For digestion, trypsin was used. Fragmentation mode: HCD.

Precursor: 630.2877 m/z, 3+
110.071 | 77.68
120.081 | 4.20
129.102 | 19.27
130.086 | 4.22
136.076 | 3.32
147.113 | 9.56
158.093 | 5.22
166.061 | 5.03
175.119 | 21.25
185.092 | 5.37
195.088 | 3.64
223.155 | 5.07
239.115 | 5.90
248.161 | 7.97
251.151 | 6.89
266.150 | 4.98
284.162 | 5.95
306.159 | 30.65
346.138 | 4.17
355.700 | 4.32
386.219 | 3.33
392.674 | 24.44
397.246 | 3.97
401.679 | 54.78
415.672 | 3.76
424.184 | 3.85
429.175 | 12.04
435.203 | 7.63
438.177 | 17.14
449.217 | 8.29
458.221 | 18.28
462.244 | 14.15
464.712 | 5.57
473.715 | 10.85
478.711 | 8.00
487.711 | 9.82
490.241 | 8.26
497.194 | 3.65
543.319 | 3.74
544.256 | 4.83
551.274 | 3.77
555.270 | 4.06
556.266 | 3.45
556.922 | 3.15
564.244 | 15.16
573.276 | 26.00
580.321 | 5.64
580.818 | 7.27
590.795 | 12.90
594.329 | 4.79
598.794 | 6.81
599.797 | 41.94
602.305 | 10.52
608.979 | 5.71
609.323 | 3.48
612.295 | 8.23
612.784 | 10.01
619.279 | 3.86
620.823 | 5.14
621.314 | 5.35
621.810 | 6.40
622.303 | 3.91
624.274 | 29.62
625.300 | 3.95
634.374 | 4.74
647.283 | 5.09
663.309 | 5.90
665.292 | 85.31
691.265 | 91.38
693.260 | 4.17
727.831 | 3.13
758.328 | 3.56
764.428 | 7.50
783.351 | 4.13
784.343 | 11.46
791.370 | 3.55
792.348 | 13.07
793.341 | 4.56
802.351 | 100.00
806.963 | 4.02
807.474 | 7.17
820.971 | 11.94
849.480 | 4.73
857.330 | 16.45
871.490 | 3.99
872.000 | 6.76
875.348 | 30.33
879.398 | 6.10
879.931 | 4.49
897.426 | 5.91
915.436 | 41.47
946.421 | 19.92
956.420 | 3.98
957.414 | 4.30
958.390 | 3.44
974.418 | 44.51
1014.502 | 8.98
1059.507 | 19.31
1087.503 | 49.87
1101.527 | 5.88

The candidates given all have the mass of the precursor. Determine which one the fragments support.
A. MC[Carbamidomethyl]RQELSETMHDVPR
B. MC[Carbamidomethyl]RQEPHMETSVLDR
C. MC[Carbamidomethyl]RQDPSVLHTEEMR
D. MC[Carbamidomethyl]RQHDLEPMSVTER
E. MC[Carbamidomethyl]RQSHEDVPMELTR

(C)
Matching the b and y ions to the spectrum gives 2 for A, 4 for B, 26 for C, 3 for D and 2 for E.

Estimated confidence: almost certain, 99%
Identified fragments:
802.351  y6
691.265  b5
665.292  y5
110.071  imm. H
401.679  y6 2+
1087.503  b9
974.418  b8
599.797  y10 2+
915.436  y7
306.159  y2
875.348  b7
392.674  y6-H2O 2+
175.119  y1
946.421  a8
1059.507  a9
458.221  y7 2+
438.177  b7 2+
857.330  b7-H2O
564.244  y4
792.348  b13 2+
590.795  y10-H2O 2+
429.175  b7-H2O 2+
784.343  y6-H2O
612.784  b10 2+
487.711  b8 2+
1014.502  y8
449.217  y7-H2O 2+
478.711  b8-H2O 2+
435.203  y3
251.151  int(LH)
879.398  y14 2+
284.162  int(PSV)
897.426  y7-H2O
663.309  b11 2+
239.115  int(HT)
1101.527  y9
185.092  int(PS)
158.093  y1-NH3
647.283  y5-H2O
223.155  int(LH-CO)
266.150  int(PSV-H2O)
544.256  b9 2+
346.138  b5 2+
783.351  b13-H2O 2+
397.246  int(PSVL)
551.274  y9 2+
727.831  b12 2+